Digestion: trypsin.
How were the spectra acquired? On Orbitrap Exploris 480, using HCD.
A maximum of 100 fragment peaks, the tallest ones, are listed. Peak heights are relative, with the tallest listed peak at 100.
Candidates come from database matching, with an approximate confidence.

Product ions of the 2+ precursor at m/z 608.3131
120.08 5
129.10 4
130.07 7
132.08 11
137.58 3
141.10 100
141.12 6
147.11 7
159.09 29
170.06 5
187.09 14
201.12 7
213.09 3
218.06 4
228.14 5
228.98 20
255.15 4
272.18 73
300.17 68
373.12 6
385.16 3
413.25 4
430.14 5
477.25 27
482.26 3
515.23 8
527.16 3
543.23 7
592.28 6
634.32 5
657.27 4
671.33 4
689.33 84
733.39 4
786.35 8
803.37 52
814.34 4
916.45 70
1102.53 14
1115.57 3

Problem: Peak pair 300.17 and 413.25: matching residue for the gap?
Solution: The difference is 113.08, which corresponds to leucine or isoleucine (L/I), residue mass 113.08.

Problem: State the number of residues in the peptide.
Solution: 10 residues in total.

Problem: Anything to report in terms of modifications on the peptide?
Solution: Yes, this peptide carries carbamidomethylation on C7.

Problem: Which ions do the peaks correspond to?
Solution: [(147.11, "y1"), (477.25, "y4"), (592.28, "y5"), (689.33, "y6"), (803.37, "y7"), (916.45, "y8"), (1102.53, "y9"), (300.17, "b2"), (413.25, "b3"), (129.10, "y1-H2O"), (671.33, "y6-H2O"), (786.35, "y7-NH3"), (272.18, "a2"), (213.09, "internal PD"), (218.06, "internal C(cam)G"), (228.14, "internal IN"), (373.12, "internal PDC(cam)"), (430.14, "internal PDC(cam)G"), (159.09, "W immonium")]

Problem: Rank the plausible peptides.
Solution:
#1 IWINPDC(cam)GLK: 0.99

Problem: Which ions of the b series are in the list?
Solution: b2 and b3.

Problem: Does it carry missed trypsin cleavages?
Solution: Zero missed sites.

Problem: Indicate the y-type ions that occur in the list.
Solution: y1, y4, y5, y6, y7, y8 and y9.